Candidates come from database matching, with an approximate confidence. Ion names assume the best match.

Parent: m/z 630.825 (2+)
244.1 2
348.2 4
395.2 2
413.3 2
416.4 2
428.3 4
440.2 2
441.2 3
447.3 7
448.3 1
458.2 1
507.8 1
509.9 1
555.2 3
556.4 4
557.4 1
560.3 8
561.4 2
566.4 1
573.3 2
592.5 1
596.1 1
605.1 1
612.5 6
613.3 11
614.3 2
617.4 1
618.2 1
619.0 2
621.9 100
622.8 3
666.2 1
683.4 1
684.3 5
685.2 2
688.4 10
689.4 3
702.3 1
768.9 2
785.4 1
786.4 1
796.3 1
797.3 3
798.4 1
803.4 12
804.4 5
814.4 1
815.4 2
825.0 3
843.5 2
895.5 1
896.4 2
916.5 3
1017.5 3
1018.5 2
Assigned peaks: y3 (348.2) | b4-NH3 (441.2) | y4 (447.3) | y4 isotope (448.3) | b5-H2O (555.2) | b5-NH3 (556.4) | b5-NH3 isotope (557.4) | y5 (560.3) | y5 isotope (561.4) | b5 (573.3) | y6-H2O or b6-NH3 (613.3) | parent-H2O++ (621.9) | b7-NH3 (684.3) | b7-NH3 isotope (685.2) | y7 (688.4) | y7 isotope (689.4) | b8-NH3 (797.3) | b8-NH3 isotope (798.4) | y8 (803.4) | y8 isotope (804.4) | y9 (916.5) | y10 (1017.5) | y10 isotope (1018.5)
Call: QDTIDGAIVNSK
Confidence: secure, 99%
Elemental formula: C52H89N15O21 | Cleavages seen: 7 of 11 | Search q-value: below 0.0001 | Protein: Dolichyl-diphosphooligosaccharide--protein glycosyltransferase subunit 1 (CGI_10023346, K1QB65) | Species: Magallana gigas | Residues whose order the peaks leave open: Q1-D2, G6-A7, N10-K12

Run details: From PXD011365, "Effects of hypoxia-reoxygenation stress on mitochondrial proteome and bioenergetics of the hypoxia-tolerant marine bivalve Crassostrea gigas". The material is from Magallana gigas. Sample details: material: gill mitochondria; extract: phosphoprotein-enriched mitochondrial proteins. Digested with trypsin. Fragment tolerance: 0.5 m/z.